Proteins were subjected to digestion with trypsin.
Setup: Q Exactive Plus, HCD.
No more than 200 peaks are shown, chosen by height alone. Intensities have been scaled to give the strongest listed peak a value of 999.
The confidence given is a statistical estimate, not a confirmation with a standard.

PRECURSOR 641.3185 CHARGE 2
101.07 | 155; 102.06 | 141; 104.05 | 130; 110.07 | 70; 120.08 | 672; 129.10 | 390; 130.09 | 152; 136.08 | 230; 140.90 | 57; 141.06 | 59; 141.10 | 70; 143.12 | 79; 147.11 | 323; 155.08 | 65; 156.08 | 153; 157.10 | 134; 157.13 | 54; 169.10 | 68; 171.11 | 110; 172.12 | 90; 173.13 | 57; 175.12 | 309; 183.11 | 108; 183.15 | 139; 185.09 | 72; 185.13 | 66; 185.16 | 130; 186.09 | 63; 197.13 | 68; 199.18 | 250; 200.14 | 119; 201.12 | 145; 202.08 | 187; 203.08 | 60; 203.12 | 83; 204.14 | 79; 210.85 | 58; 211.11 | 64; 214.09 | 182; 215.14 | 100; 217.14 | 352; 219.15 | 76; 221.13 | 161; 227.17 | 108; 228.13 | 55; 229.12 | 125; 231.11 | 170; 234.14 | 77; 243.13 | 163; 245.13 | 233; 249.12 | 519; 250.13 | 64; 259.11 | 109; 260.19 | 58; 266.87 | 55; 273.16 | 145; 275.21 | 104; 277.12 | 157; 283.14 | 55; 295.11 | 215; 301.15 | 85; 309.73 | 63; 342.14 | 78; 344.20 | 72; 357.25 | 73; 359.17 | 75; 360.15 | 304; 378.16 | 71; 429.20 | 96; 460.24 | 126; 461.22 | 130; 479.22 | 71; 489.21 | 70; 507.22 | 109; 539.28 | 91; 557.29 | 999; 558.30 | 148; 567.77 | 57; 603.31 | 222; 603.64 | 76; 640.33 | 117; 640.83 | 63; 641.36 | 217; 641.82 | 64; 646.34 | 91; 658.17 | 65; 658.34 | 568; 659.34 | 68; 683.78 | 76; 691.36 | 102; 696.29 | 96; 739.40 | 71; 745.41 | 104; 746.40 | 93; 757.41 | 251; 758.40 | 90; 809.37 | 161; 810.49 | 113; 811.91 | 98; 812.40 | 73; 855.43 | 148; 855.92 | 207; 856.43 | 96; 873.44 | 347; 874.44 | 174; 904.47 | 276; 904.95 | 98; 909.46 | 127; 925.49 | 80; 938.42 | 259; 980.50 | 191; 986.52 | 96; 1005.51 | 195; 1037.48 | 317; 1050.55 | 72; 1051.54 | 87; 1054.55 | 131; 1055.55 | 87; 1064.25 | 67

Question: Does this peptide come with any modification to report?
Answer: None to report.

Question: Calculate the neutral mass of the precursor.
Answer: The expression (m/z − 1.00728) × 2 evaluates to 1280.622 Da.

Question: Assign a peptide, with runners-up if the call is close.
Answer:
- EFTFVTPPESK	fairly high

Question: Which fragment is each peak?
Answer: 102.06 is a1, 120.08 is imm(F), 129.10 is y1-H2O, 130.09 is y1-NH3, 147.11 is y1, 234.14 is y2, 249.12 is a2, 250.13 is a2 iso1, 259.11 is b2-H2O, 277.12 is b2, 360.15 is b3-H2O, 378.16 is b3, 460.24 is y4, 507.22 is b4-H2O, 539.28 is y5-H2O, 557.29 is y5, 558.30 is y5 iso1, 658.34 is y6, 659.34 is y6 iso1, 739.40 is y7-H2O, 757.41 is y7, 904.47 is y8, 1005.51 is y9

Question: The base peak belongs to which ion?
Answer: The peak at m/z 557.29 is the ion y5, which here means the last 5 residues (PPESK), charge 1+.

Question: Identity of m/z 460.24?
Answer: The ion at m/z 460.24 is y4, corresponding to the last 4 residues (PESK), charge 1+.

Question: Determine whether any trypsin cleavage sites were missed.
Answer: No site was missed.

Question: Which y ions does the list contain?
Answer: y1, y2, y4, y5, y6, y7, y8 and y9.